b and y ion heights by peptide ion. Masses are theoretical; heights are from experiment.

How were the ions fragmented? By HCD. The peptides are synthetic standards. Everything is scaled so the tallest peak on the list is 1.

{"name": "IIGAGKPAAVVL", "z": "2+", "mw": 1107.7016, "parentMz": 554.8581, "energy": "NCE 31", "productMz": [132.102,227.175,231.170,284.197,355.234,390.242,412.255,439.777,489.311,540.350,569.366,697.461,754.482,779.477,825.519,878.546,882.541,977.614,995.625], "I": [0.230,0.640,0.550,0.130,0.050,0.070,0.020,0.100,0.010,0.080,0.210,0.030,0.100,0.260,0.050,0.890,1.000,0.100,0.070], "label": ["y1","b2","y2","b3","b4","b9++","b5","b10++","b11++","b6","y6","y7","y8","b9","y9","b10","y10","b11","y11"]}

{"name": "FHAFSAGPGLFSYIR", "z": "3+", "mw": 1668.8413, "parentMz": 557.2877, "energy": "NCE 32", "productMz": [175.119,285.135,288.203,343.187,356.172,359.669,408.195,436.706,451.266,476.766,493.248,503.240,505.277,538.298,590.272,661.309,685.367,718.331,798.451,855.472,872.405,952.525,985.489,1009.547], "I": [0.100,0.170,0.050,0.070,0.140,0.020,0.030,0.160,0.190,0.260,0.030,0.070,0.020,0.720,0.040,0.090,1.000,0.370,0.150,0.310,0.390,0.040,0.100,0.010], "label": ["y1","b2","y2","y5++","b3","b7++","b8++","b9++","y3","y8++","b10++","b4","y9++","y4","b5","b6","y5","b7","y6","y7","b9","y8","b10","y9"]}

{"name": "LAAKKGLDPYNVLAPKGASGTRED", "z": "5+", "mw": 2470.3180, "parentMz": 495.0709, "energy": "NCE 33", "productMz": [134.045,185.128,256.166,399.248,419.188,447.774,460.725,509.252,520.236,529.306,544.770,577.258,586.327,601.312,635.861,650.846,664.290,682.461,707.868,735.327,792.348,797.488,920.443,1017.496,1057.604], "I": [0.120,0.230,0.030,0.060,0.030,0.050,0.340,1.000,0.030,0.230,0.720,0.090,0.510,0.380,0.200,0.040,0.120,0.020,0.010,0.080,0.620,0.080,0.140,0.070,0.010], "label": ["y1","b2","b3","b8++","y3","b9++","y9++","y10++","y4","b10++","y11++","y5","b11++","y12++","b12++","y13++","y6","b7","y14++","y7","y8","b8","y9","y10","b10"]}

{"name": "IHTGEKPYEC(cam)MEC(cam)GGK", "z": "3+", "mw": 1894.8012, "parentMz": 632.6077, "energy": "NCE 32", "productMz": [131.081,147.113,204.134,251.150,261.156,352.198,382.208,421.186,550.229,615.733,666.357,679.781,681.269,772.813,823.336,841.300,891.866,970.343,1133.406,1230.459], "I": [0.120,0.130,0.150,1.000,0.100,0.110,0.080,0.230,0.120,0.180,0.030,0.150,0.110,0.200,0.780,0.270,0.050,0.190,0.100,0.660], "label": ["y3++","y1","y2","b2","y3","b3","b7++","y4","y5","y10++","b6","y11++","y6","y13++","y14++","y7","y15++","y8","y9","y10"]}

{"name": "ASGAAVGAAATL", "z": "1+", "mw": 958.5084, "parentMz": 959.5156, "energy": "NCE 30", "productMz": [132.102,233.150,287.135,358.172,457.241,514.262,585.299,602.351,656.336,727.373,828.421], "I": [0.087,0.174,0.489,1.000,0.457,0.587,0.880,0.120,0.783,0.370,0.185], "label": ["y1","y2","b4","b5","b6","b7","b8","y7","b9","b10","b11"]}

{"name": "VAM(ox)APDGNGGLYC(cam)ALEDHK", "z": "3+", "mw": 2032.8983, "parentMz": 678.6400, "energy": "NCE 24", "productMz": [171.113,284.172,318.148,389.185,399.199,518.232,641.325,712.362,717.328,774.841,823.367,858.886,872.393,886.372,932.404,967.922,1035.456], "I": [0.050,0.040,0.160,0.100,0.010,0.030,0.020,0.030,0.040,0.050,1.000,0.470,0.050,0.020,0.150,0.040,0.050], "label": ["b2","y2","b3","b4","y3","y8++","y5","y6","y13++","y14++","y15++","y16++","y7","b10","y17++","y18++","y8"]}

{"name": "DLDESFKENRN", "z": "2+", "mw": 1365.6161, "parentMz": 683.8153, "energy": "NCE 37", "productMz": [133.061,229.118,289.162,330.675,344.145,403.205,404.209,447.725,473.188,512.246,532.247,560.220,569.760,617.789,626.302,660.342,807.411,894.443,964.426,1023.485,1138.512], "I": [0.050,1.000,0.170,0.180,0.760,0.830,0.200,0.270,0.130,0.240,0.930,0.050,0.290,0.060,0.170,0.880,0.620,0.890,0.040,0.370,0.480], "label": ["y1","b2","y2","y5++","b3","y3","y6++","y7++","b4","y8++","y4","b5","y9++","b10++","y10++","y5","y6","y7","b8","y8","y9"]}